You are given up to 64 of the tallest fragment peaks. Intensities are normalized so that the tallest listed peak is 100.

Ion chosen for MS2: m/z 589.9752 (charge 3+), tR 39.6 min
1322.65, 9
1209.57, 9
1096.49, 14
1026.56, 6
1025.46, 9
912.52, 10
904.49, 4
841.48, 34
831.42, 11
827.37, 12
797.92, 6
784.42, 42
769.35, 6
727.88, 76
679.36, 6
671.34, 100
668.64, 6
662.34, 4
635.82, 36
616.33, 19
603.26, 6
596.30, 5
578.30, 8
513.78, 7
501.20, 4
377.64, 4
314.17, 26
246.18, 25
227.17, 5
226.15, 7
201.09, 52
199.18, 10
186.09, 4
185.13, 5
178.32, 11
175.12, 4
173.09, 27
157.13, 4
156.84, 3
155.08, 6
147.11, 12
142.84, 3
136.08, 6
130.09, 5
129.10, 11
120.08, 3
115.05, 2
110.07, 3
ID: AELLADENAPKPTGDVK
Certainty: 99%
Modifications: none; Theoretical neutral mass: 1766.9050 Da; Mass error: -0.7 ppm; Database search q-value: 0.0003; Observed mass: 1766.904 Da; Order taken from the database: A1-E2, P10-K11, P12-D15
Fragment matches: {"y1": 147.11, "y2": 246.18, "y6": 616.33, "y8": 841.48, "y9": 912.52, "y10": 1026.56, "y10^2+": 513.78, "y11^2+": 578.30, "y12^2+": 635.82, "y13^2+": 671.34, "y14^2+": 727.88, "y15^2+": 784.42, "b2": 201.09, "b3": 314.17, "y1-H2O": 129.10, "y1-NH3": 130.09, "a2": 173.09, "internal LA-CO": 157.13, "internal LA": 185.13, "internal NA": 186.09, "internal LL-CO": 199.18, "internal PK": 226.15, "internal LL": 227.17, "internal PKPTGD": 596.30}

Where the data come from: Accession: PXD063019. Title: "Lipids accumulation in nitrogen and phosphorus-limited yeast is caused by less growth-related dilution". The study's record names Yarrowia lipolytica and Rhodotorula toruloides. The sample: strain: IFO0880; material: cells; method: label-free data-dependent acquisition, Orbitrap Fusion Lumos. Digestion was done with trypsin. Fragmentation type: HCD.